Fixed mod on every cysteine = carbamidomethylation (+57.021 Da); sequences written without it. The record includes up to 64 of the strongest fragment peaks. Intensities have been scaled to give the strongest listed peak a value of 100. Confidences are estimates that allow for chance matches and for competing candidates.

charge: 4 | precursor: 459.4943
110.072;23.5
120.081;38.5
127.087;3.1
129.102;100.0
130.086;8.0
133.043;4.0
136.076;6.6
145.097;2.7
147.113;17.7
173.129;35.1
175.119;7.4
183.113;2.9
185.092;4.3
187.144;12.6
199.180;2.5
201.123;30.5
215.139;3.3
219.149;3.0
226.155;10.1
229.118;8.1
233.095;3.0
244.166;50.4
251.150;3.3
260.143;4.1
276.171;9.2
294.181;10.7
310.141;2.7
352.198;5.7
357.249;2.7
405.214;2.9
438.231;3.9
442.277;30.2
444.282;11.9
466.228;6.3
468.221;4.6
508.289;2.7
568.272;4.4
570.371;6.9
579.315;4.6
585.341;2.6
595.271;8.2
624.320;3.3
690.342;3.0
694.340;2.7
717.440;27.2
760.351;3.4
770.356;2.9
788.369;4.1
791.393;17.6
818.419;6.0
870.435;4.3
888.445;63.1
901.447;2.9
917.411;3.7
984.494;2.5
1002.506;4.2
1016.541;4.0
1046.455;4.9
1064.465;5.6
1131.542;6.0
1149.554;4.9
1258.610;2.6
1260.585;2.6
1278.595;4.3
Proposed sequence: TLHTDLHTTEEISIPK [confident]
Modifications: none | Monoisotopic mass: 1833.9472 Da | Share of listed intensity explained: 41% | Bond coverage: 10 of 15 | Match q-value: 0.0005 | From protein: Uncharacterized protein LOC118276831 isoform X1 (LOC118276831, A0A9R0E061) | Protein positions: 1710-1725 | Species: Spodoptera frugiperda | Order not shown by the fragments: T1-L2, T4-D5, L6-H7, T8-E10
Fragment ions: 110.072 (imm. H), 129.102 (y1-H2O), 130.086 (y1-NH3), 147.113 (y1), 187.144 (a2), 215.139 (b2), 226.155 (y2-H2O), 244.166 (y2), 352.198 (b3), 357.249 (y3), 444.282 (y4), 568.272 (b5), 818.419 (b7), 901.447 (b8-H2O), 1002.506 (b9-H2O), 1131.542 (b10-H2O), 1149.554 (b10), 1260.585 (b11-H2O), 1278.595 (b11)

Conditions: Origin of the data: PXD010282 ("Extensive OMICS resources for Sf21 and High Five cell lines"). Organisms in this study: Spodoptera frugiperda and Trichoplusia ni. Experimental condition: strain: Sf21; material: cells; extract: tryptic peptides, high pH reversed-phase prefractionated; method: MaxQuant Andromeda peak list, HCD FTMS. Digestion: trypsin. Multiply charged fragments may be listed at their singly charged m/z, since the data were charge-deconvoluted.